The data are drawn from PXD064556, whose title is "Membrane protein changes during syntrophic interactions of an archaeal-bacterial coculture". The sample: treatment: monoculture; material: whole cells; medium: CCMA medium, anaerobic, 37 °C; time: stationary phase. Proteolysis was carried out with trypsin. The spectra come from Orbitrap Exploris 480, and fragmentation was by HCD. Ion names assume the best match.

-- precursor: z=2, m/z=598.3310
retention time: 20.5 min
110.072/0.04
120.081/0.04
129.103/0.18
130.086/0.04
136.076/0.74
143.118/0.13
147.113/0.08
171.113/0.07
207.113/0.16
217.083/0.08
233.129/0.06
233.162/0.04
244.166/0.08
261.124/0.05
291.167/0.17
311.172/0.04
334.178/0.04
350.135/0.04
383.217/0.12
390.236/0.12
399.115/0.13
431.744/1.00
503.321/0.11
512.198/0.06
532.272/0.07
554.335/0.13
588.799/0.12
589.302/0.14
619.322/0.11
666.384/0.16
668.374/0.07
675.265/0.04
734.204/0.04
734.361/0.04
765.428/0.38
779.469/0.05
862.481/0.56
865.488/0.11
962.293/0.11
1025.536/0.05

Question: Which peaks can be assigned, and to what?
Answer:
  147.113 y1+
  244.166 y2+
  554.335 y5+
  668.374 y6+
  765.428 y7+
  383.217 y7++
  862.481 y8+
  431.744 y8++
  1025.536 y9+
  171.113 b2+
  334.178 b3+
  129.103 y1-H2O+
  130.086 y1-NH3+
  143.118 a2+
  233.129 YP-CO internal
  261.124 YP internal
  311.172 NPV internal
  619.322 PPNPVN internal
  136.076 immonium Y

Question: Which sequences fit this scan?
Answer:
1. GIYPPNPVNPK (0.99)

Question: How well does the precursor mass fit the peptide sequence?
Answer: Theory gives m/z 598.3271; the error is then +6.5 ppm.